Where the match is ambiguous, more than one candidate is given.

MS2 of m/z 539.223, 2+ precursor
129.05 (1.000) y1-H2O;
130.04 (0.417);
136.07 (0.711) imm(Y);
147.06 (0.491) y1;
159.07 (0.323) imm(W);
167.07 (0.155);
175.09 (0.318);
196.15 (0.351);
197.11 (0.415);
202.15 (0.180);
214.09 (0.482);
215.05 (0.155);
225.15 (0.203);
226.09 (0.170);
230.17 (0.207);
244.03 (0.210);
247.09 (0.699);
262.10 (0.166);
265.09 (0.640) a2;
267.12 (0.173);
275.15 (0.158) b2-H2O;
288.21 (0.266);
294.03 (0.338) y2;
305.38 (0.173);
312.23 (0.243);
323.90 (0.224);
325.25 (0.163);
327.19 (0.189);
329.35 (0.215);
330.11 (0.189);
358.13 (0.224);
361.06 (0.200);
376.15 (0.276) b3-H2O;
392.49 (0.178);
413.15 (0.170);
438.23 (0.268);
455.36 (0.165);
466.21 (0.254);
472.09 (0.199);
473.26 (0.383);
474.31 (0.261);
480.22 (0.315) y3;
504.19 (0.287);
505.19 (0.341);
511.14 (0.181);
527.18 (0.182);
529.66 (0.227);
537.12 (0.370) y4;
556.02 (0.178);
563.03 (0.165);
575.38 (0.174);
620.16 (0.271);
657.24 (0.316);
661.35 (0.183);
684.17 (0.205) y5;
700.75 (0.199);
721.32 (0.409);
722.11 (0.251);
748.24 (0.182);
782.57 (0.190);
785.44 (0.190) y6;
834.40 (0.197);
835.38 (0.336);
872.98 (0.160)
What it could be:
1. EYTM[Oxidation]GWM[Oxidation]K | 0.99
Elemental formula: C47H68N10O15S2 | Calculated mass: 1076.4307 Da | Cleavages seen: 6 of 7 | Species: Mus musculus | Observed mass: 1076.431 Da | Residues whose order the peaks leave open: E1-Y2

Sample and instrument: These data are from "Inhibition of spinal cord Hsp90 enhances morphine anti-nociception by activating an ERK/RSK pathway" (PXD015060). The sample derives from Mus musculus. Sample conditions: material: spinal cord lysate; extract: SDS-PAGE gel slice, in-gel trypsin digest. Note that the instrument was Orbitrap Fusion Lumos. Low-resolution MS/MS; allow 0.5 m/z on fragment masses.